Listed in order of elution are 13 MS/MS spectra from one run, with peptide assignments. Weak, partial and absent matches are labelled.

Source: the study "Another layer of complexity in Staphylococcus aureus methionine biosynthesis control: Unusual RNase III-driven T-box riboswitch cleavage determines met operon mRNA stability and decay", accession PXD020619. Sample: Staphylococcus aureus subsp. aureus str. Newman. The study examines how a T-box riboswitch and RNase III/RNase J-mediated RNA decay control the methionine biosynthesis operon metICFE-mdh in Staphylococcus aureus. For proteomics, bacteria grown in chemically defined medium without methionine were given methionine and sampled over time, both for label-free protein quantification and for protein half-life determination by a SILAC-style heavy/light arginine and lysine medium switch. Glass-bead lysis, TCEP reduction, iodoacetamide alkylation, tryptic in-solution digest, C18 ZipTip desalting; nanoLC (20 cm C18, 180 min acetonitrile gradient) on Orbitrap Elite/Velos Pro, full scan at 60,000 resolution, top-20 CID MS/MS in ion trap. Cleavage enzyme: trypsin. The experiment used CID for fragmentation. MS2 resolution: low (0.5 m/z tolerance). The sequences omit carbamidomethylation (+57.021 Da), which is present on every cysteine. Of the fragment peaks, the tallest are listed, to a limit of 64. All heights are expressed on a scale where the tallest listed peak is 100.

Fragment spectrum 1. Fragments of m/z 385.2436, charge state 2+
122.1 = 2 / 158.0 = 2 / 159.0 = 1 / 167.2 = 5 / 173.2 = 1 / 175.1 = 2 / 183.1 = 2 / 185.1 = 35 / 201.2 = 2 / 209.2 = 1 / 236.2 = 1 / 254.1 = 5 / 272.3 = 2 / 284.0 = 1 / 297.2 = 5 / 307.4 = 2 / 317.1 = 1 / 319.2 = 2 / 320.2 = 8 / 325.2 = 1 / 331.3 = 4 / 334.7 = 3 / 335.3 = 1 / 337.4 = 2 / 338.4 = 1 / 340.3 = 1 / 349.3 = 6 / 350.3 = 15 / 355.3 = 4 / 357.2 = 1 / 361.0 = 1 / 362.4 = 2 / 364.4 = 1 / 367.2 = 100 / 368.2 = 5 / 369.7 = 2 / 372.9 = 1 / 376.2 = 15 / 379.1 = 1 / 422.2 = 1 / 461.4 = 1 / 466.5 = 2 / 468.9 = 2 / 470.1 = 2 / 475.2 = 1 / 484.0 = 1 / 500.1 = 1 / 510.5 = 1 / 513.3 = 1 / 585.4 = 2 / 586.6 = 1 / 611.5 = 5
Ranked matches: no confident match
Observed mass: 768.473 Da

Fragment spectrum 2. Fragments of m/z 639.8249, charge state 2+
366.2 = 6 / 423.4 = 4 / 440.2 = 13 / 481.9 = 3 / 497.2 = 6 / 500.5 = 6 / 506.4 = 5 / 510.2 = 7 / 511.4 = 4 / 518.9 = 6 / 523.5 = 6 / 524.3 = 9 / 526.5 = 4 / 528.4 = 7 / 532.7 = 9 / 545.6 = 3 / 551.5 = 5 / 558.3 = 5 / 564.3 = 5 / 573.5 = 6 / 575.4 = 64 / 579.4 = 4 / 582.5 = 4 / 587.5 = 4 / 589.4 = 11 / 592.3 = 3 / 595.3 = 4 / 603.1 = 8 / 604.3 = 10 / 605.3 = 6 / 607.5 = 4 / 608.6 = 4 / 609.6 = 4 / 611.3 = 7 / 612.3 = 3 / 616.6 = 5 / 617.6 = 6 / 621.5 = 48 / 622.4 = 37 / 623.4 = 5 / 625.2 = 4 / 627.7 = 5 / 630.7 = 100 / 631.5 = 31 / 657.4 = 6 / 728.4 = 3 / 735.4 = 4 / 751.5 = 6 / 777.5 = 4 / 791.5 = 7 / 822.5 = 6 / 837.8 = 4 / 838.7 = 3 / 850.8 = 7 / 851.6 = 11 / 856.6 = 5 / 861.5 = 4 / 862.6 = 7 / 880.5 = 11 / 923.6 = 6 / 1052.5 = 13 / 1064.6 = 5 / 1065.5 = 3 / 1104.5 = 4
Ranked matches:
1. ELREEAQFTR 99%
Modifications: none
Explained intensity: 45%
Bond coverage: 7 of 9
Observed mass: 1277.635 Da
Peak identities: 630.7 [prec-H2O++]; 575.4 [y9++]; 622.4 [y5+]; 880.5 [y7+]; 604.3 [y5-H2O+]; 862.6 [y7-H2O+]; 528.4 [b4+]; 751.5 [y6+]; 657.4 [b5+]; 623.4 [y5+ isotope]; 856.6 [b7+]; 551.5 [y4+]; 1104.5 [b9+]; 511.4 [b4-NH3+]; 423.4 [y3+]; 728.4 [b6+]

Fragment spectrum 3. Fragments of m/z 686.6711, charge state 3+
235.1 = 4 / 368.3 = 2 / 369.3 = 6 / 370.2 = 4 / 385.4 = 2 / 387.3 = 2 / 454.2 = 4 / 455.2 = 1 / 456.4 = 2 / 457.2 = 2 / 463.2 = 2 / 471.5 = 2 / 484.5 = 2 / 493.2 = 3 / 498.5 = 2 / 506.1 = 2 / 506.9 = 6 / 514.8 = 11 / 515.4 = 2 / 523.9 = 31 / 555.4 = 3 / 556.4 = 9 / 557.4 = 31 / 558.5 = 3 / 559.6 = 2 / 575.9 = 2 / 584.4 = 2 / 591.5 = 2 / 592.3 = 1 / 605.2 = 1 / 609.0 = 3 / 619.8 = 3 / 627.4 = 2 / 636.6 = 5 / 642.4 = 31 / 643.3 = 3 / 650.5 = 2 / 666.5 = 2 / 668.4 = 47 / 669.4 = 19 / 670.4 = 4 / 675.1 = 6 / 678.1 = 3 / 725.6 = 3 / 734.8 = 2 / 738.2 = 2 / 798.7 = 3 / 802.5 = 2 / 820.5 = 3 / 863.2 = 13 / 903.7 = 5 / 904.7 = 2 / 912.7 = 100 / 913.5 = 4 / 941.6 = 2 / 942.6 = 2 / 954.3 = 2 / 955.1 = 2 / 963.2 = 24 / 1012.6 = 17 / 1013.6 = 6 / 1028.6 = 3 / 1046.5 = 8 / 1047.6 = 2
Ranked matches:
1. KVDLQQNDAPETQKEVTD 99%
Modifications: none
Explained intensity: 57%
Bond coverage: 9 of 17
Observed mass: 2056.991 Da
Peak identities: 912.7 [b16++]; 523.9 [y9++]; 642.4 [b17+++]; 963.2 [b17++]; 1012.6 [b9+]; 863.2 [b15++]; 514.8 [y9-H2O++]; 556.4 [a5+]; 1046.5 [y9+]; 506.9 [b9++]; 1013.6 [b9+ isotope]; 235.1 [y2+]; 820.5 [y7+]; 619.8 [b11++]; 555.4 [b10++]; 471.5 [b8++]; 584.4 [b5+]; 591.5 [y5+]; 1047.6 [y9+ isotope]

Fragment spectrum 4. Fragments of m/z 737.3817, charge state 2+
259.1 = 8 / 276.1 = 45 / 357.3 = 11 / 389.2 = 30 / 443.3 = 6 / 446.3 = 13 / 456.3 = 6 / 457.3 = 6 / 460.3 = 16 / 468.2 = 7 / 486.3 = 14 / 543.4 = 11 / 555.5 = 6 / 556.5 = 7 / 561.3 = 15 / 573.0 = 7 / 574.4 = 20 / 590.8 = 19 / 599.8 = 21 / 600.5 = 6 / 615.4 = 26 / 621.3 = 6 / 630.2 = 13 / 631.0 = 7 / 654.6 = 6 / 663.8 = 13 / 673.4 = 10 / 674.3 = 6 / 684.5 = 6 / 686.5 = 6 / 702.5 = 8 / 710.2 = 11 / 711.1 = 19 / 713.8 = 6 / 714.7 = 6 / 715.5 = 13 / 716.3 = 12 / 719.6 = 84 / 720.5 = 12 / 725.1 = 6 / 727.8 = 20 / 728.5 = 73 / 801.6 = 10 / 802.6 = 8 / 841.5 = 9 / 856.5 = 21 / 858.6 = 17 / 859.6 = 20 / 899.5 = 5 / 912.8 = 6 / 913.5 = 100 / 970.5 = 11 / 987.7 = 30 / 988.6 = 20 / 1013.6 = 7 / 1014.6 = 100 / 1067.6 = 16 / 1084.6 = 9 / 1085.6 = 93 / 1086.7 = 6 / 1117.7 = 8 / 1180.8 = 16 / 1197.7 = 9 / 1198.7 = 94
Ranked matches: unknown
Observed mass: 1472.749 Da

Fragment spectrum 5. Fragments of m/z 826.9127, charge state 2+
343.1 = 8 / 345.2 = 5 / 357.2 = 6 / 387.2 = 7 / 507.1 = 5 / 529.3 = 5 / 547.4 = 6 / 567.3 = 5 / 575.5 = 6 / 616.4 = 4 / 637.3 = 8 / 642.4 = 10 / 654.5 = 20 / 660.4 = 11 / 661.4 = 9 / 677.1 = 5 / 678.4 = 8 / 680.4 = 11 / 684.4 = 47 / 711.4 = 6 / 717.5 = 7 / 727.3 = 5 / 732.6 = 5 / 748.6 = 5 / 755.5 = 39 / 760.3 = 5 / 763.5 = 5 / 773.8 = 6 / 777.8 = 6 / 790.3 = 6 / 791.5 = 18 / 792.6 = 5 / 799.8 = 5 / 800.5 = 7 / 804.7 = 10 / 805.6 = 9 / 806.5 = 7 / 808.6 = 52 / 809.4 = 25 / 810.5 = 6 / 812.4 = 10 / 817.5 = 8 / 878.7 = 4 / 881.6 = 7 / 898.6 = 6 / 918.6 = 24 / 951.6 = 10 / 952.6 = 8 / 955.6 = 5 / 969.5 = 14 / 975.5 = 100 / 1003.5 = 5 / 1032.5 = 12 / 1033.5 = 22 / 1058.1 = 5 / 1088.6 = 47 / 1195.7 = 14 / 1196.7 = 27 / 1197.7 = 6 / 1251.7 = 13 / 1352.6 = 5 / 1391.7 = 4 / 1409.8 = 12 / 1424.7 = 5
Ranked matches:
1. VNSTYIGYAPIDDPK 99%
Modifications: none
Explained intensity: 46%
Bond coverage: 8 of 14
Observed mass: 1651.811 Da
Peak identities: 975.5 [y9+]; 1088.6 [y10+]; 684.4 [y6+]; 755.5 [y7+]; 918.6 [y8+]; 969.5 [b9+]; 1251.7 [y11+]; 1409.8 [b13+]; 660.4 [b6-H2O+]; 951.6 [b9-H2O+]; 678.4 [b6+]; 717.5 [b7-H2O+]; 881.6 [b8-NH3+]; 898.6 [b8+]; 547.4 [b5-H2O+]; 1352.6 [y12+]; 677.1 [y12++]; 1391.7 [b13-H2O+]

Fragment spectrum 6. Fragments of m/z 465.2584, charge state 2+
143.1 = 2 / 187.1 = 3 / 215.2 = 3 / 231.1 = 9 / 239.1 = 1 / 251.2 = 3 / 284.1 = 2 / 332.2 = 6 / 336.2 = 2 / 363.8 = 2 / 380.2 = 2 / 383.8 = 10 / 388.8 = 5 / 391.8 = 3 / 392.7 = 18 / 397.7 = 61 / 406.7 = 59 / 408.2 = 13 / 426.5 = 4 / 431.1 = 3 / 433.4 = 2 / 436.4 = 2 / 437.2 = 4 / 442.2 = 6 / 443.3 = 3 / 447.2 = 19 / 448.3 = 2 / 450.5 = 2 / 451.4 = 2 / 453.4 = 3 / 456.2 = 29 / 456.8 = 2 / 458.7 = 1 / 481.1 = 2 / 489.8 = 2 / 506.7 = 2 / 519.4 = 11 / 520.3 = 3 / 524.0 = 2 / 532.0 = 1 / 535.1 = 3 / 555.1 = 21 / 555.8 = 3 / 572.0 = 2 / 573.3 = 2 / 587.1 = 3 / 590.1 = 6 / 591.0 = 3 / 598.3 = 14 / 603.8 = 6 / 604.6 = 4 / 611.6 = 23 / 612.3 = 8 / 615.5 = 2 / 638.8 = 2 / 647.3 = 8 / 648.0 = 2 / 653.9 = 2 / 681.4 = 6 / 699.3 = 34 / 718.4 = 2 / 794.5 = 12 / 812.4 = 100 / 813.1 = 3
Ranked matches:
1. LHEAFTLV 85%
Modifications: none
Explained intensity: 58%
Bond coverage: 4 of 7
Observed mass: 928.502 Da
Peak identities: 812.4 [b7+]; 397.7 [b7-H2O++]; 406.7 [b7++]; 699.3 [b6+]; 456.2 [prec-H2O++]; 598.3 [b5+]; 794.5 [b7-H2O+]; 231.1 [y2+]; 681.4 [b6-H2O+]; 332.2 [y3+]; 251.2 [b2+]

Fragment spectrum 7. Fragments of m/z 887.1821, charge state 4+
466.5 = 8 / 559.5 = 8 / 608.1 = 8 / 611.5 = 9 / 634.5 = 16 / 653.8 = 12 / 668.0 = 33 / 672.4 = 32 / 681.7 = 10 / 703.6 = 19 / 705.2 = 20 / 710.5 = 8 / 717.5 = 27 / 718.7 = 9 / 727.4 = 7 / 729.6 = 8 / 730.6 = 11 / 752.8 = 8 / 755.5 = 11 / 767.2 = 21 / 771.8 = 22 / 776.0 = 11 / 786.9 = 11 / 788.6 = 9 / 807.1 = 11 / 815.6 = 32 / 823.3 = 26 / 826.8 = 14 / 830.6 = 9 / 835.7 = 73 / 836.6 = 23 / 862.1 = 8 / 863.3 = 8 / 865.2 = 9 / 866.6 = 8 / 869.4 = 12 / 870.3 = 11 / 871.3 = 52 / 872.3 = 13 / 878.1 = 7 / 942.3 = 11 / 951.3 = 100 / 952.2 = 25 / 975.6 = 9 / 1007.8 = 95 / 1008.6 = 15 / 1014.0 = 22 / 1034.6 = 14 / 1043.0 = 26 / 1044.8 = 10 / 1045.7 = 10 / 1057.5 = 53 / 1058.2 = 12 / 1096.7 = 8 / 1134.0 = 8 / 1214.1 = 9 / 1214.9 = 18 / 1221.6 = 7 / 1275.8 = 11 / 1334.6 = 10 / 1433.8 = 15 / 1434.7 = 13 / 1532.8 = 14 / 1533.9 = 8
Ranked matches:
1. AGEYSDCHDADLVVICAGAAQKPGETRLDLVSK 99%
Modifications: only the fixed ones
Explained intensity: 62%
Bond coverage: 16 of 32
Observed mass: 3544.699 Da
Peak identities: 951.3 [y18++]; 1007.8 [y19++]; 835.7 [y16++]; 1057.5 [y20++]; 871.3 [y17++]; 668.0 [b12++]; 672.4 [y19+++ or y12++]; 717.5 [b13++]; 1014.0 [y28+++]; 771.8 [y14++]; 767.2 [b14++]; 1214.9 [y11+]; 1433.8 [b13+]; 1034.6 [b29+++]; 1532.8 [b14+]; 826.8 [y16-H2O++]; 1434.7 [b13+ isotope]; 807.1 [y15++]; 942.3 [y18-H2O++]; 1334.6 [b12+]; 975.6 [y27+++]; 830.6 [y7+]; 611.5 [b11++]; 1533.9 [b14+ isotope]; 466.5 [y8++]; 608.1 [y11++]; 559.5 [y10++]; 862.1 [y17-H2O++]; 1221.6 [b11+]

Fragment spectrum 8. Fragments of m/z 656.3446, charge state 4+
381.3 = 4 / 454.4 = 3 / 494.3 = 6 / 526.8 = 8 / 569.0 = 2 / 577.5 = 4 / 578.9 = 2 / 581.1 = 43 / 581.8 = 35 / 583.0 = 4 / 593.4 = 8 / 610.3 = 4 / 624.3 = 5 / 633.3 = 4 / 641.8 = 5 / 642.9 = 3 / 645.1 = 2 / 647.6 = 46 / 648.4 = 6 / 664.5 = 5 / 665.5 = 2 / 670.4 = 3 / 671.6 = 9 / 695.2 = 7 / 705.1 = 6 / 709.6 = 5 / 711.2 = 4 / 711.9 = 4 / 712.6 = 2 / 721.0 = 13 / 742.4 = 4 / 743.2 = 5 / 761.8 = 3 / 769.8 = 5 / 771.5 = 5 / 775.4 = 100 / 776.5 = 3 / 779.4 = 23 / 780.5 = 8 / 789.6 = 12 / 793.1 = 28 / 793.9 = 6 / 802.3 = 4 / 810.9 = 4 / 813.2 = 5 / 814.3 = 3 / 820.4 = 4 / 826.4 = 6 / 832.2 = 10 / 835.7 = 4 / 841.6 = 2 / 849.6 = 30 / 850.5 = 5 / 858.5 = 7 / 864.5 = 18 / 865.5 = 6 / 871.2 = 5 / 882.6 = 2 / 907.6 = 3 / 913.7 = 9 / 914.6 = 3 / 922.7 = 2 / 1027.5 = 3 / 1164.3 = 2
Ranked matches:
1. EGLPLRSEYHEQYLKDAVLSFK 99%
Modifications: none
Explained intensity: 57%
Bond coverage: 11 of 21
Observed mass: 2621.349 Da
Peak identities: 775.4 [y19+++]; 581.1 [y14+++]; 849.6 [b14-H2O++]; 793.1 [b13-H2O++]; 779.4 [y7+]; 864.5 [b8-H2O+]; 721.0 [y12++]; 789.6 [y13++]; 832.2 [y21+++]; 913.7 [b15-H2O++]; 780.5 [y7+ isotope]; 593.4 [y5+]; 858.5 [b14++]; 865.5 [b8-H2O+ isotope]; 494.3 [y4+]; 664.5 [y6+]; 381.3 [y3+]; 907.6 [y8+]; 1027.5 [b9-H2O+]; 665.5 [y6+ isotope]; 882.6 [b8+]

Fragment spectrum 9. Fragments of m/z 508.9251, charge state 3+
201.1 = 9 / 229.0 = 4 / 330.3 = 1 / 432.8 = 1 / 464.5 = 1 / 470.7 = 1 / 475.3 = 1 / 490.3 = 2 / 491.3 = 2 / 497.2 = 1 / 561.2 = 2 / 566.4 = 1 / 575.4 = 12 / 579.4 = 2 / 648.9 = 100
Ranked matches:
1. DLFEAIEKGDYPK 90%
Modifications: none
Explained intensity: 90%
Bond coverage: 3 of 12
Observed mass: 1523.753 Da
Peak identities: 648.9 [y11++]; 575.4 [y10++]; 201.1 [a2+]; 229.0 [b2+]; 579.4 [y5+]

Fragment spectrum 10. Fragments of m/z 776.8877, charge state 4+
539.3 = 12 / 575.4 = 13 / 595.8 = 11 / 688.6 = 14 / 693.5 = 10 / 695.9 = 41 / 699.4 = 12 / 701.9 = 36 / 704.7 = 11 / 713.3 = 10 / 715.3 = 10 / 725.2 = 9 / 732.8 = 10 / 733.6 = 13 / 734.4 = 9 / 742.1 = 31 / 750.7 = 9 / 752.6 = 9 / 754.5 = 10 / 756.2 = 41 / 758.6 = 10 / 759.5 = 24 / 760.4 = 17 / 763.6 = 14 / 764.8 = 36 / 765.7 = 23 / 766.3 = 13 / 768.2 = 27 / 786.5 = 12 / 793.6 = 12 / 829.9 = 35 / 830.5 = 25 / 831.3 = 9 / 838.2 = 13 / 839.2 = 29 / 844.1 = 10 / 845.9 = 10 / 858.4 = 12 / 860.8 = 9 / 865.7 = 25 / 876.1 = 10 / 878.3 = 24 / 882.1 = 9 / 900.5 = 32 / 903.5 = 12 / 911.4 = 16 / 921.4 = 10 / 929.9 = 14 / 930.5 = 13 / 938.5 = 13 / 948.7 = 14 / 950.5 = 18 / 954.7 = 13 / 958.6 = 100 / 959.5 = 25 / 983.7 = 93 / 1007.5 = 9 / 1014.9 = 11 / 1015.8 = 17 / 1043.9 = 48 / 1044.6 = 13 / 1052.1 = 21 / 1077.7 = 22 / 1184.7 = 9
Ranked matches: no reliable match
Observed mass: 3103.522 Da

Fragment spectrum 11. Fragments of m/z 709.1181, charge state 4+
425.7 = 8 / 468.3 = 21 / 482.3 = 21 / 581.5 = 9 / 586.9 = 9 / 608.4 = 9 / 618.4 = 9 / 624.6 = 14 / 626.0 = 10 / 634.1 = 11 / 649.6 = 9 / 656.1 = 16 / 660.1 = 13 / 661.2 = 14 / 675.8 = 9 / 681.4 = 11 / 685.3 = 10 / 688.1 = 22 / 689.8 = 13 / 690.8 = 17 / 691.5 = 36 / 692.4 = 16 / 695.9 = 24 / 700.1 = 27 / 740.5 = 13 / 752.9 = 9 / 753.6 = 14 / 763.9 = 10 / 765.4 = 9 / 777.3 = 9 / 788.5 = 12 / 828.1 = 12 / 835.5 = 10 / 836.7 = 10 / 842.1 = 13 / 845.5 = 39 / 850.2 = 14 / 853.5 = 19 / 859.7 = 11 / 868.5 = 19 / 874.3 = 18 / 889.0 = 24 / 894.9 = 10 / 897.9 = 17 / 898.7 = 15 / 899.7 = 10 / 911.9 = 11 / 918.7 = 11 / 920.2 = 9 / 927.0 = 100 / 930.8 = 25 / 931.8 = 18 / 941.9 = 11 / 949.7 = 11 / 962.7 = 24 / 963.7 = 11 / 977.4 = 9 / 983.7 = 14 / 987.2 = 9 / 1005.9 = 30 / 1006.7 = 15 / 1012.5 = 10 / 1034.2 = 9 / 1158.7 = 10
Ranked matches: no peptide assigned
Observed mass: 2832.443 Da

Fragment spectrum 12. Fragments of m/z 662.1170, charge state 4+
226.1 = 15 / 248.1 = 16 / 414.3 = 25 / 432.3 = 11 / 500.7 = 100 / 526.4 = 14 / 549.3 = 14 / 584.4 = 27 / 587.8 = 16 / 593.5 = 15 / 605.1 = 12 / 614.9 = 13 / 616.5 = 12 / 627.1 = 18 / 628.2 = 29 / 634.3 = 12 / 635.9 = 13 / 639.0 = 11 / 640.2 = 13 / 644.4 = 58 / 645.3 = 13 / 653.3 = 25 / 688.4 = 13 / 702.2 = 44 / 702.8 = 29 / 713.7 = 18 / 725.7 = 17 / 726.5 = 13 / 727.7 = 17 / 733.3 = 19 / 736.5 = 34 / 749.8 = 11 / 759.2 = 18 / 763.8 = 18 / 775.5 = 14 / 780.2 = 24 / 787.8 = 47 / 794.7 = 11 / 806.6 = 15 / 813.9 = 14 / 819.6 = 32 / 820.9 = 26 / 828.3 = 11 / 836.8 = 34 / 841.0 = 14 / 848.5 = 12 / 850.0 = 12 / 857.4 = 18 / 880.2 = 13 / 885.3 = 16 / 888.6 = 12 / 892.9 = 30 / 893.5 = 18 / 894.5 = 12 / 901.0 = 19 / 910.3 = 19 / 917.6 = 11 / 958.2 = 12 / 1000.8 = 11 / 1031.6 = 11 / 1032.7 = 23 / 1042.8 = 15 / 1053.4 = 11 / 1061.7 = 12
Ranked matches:
1. VKDYVDIVEIGTPIIYNEGLPAVK 90%
Modifications: none
Explained intensity: 14%
Bond coverage: 6 of 23
Observed mass: 2644.439 Da
Peak identities: 736.5 [y14++]; 819.6 [b15-H2O++]; 584.4 [y6+]; 414.3 [y4+]; 910.3 [b16++]; 1061.7 [b9+]; 616.5 [b11++]; 1031.6 [b18++]

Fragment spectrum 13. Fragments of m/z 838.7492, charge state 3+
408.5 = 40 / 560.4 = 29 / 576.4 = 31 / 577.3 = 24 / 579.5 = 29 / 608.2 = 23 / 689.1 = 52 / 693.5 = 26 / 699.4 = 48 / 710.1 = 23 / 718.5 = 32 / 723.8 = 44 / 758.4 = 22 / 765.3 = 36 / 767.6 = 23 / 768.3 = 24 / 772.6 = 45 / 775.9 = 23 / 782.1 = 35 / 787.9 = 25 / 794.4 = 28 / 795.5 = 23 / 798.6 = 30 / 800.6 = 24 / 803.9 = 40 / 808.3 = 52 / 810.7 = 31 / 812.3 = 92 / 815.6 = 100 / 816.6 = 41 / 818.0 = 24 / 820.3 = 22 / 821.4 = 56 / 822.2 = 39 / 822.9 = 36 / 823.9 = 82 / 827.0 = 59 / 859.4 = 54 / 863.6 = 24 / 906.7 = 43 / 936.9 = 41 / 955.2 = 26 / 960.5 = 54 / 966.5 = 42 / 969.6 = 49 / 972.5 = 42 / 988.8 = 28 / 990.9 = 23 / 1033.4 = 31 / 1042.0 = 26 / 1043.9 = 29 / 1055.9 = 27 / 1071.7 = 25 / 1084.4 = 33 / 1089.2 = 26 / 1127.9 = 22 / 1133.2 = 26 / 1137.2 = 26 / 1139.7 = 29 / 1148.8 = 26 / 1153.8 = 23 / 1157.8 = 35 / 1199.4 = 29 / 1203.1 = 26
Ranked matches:
1. SLETFTMAFAEEATGIPESELIK 60%
Observed mass: 2513.226 Da
Peak identities: 815.6 [y7+]; 816.6 [y7+ isotope]; 765.3 [b14++]; 1157.8 [y21++ or y11+]; 718.5 [y6+]; 579.5 [y11++]; 1071.7 [b20++]; 1127.9 [b21++]